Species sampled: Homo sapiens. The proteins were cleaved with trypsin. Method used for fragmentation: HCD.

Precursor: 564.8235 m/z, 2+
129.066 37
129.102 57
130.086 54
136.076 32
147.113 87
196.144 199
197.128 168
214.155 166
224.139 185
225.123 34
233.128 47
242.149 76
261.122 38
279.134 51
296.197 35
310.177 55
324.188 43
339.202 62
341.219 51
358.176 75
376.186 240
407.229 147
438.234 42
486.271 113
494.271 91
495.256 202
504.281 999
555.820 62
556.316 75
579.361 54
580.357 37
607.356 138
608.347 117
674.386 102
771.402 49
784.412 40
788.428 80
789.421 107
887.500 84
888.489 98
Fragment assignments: 147.113 y1, 310.177 y2, 407.229 y3, 504.281 y4, 674.386 y6, 788.428 y7, 887.500 y8, 242.149 b2, 341.219 b3, 129.102 y1-H2O, 130.086 y1-NH3, 486.271 y4-H2O, 771.402 y7-NH3, 224.139 b2-H2O, 225.123 b2-NH3, 324.188 b3-NH3, 438.234 b4-NH3, 494.271 b5-H2O, 495.256 b5-NH3, 607.356 b6-H2O, 608.347 b6-NH3, 214.155 a2, 555.820 p-H2O 2+, 556.316 p-NH3 2+, 233.128 int(PY-CO), 261.122 int(PY), 358.176 int(PPY), 136.076 imm Y
Putative peptide: QLVNGLPPYK
ID confidence: 99%
Modifications: none
Molecular formula: C53H85N13O14
Calculated mass: 1127.6339 Da
Error: -1.3 ppm
Intensity explained: 75%
Neutral mass: 1127.632 Da
Order taken from the database: Q1-L2, G5-L6